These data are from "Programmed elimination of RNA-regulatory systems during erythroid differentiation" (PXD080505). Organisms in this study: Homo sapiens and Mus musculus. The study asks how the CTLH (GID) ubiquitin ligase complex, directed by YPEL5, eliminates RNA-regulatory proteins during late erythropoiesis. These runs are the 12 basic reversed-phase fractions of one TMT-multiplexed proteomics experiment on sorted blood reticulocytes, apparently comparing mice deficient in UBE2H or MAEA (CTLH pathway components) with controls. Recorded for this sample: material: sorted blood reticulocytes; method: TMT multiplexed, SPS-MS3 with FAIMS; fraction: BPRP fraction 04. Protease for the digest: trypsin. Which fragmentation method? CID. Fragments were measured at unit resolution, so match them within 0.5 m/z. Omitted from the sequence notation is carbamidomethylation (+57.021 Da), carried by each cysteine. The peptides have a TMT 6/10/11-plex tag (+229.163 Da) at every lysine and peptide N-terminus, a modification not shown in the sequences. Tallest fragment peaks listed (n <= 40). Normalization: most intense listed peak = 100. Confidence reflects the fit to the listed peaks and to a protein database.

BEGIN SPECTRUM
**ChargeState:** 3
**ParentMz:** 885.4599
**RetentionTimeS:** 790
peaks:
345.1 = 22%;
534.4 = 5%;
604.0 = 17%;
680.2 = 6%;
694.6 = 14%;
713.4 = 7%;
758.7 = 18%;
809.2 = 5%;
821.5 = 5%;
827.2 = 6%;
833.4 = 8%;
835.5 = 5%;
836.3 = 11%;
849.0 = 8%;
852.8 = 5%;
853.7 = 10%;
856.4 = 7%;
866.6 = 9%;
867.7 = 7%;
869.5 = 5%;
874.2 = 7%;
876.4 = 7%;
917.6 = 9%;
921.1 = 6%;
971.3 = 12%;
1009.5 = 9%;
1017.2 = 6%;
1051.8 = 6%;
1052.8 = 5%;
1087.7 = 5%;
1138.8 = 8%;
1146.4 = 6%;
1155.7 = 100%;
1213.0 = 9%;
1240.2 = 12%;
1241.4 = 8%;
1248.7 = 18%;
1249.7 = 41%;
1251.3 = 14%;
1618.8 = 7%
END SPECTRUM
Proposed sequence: DPAAETESKEESTEASASK, almost certain, 99%
PTMs: only the fixed ones; Chemical formula: C102[13C]12H187N24[15N]3O44; Calculated mass: 2653.3539 Da; Matched intensity: 48%; Cleavages seen: 9 of 18; Source protein: Signal peptide peptidase (Hm13, Q9D8V0); Location: 353-371; Precursor neutral mass: 2653.358 Da; Stretches of unproven order: P2-E5, S8-K9, S12-T13, E14-S16, A17-K19
Peak annotations: 345.1 is b(1) | 534.4 is y(3) | 694.6 is b(9)^2+ | 713.4 is b(5) | 758.7 is b(10)^2+ | 821.5 is y(6) | 856.4 is y(12)^2+ | 917.6 is b(13)^2+ | 921.1 is y(13)^2+ | 971.3 is y(14)^2+ | 1009.5 is y(8) | 1087.7 is b(17)-H2O^2+ | 1138.8 is y(9) | 1155.7 is y(18)^2+